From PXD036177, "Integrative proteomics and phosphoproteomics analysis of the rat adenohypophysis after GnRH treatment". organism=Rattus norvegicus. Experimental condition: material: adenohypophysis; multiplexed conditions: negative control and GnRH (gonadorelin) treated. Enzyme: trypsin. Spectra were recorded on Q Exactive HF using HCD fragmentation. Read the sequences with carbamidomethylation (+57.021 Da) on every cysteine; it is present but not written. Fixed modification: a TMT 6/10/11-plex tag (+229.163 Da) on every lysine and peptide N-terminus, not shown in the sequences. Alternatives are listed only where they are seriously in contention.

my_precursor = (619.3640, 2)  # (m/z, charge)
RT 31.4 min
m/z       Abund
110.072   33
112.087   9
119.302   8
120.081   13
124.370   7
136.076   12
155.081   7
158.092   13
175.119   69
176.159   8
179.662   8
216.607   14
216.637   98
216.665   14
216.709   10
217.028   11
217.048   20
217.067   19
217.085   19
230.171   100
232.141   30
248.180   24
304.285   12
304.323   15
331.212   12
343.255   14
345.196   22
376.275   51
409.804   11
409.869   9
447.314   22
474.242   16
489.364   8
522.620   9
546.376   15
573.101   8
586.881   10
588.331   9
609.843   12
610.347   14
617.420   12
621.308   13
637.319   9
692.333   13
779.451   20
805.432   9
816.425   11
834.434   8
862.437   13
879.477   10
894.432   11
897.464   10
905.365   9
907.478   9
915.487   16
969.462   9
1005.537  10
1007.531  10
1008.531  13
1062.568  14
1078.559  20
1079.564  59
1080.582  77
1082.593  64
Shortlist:
* DEFAVAK	0.99
Modified residues: only the fixed ones
Chemical formula: C51[13C]8H94N10[15N]2O16
Backbone bonds with an ion: 6 of 6
Neutral mass: 1236.713 Da
Order not fixed by the main ion series: none
Interpreted peaks:
120.081,immonium F
230.171,cleaved tag
345.196,b1
376.275,y1
447.314,y2
474.242,b2
546.376,y3
610.347,precursor-H2O 2+
617.420,y4
621.308,b3
692.333,b4
862.437,b6